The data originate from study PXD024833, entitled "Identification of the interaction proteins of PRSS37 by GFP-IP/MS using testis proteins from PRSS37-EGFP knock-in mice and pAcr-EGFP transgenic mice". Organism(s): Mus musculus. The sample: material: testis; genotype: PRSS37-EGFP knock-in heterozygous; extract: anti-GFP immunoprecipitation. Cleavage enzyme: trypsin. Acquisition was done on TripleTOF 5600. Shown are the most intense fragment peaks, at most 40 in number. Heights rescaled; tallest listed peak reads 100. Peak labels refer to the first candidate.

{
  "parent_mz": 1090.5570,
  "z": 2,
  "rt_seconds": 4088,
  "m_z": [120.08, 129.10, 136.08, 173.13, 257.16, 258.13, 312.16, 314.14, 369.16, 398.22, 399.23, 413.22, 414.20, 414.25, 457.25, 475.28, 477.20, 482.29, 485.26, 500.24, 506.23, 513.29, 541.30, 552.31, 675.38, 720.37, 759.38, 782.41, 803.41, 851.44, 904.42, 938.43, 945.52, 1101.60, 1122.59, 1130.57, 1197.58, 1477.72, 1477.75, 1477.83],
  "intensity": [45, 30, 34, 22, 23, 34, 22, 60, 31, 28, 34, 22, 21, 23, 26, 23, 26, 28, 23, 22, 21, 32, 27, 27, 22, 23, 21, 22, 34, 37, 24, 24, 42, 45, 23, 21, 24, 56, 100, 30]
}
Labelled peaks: 120.08 is imm. F; 173.13 is a_2+; 257.16 is y_2-NH3+; 477.20 is b_4+; 782.41 is b_7-H2O+; 803.41 is y_8+; 1477.75 is y_14+
Best hit: LSM[+15.9949]ELLPTFLSEAVGAC[+57.0215]AVR
Posterior probability: 60%
Measured neutral mass: 2179.099 Da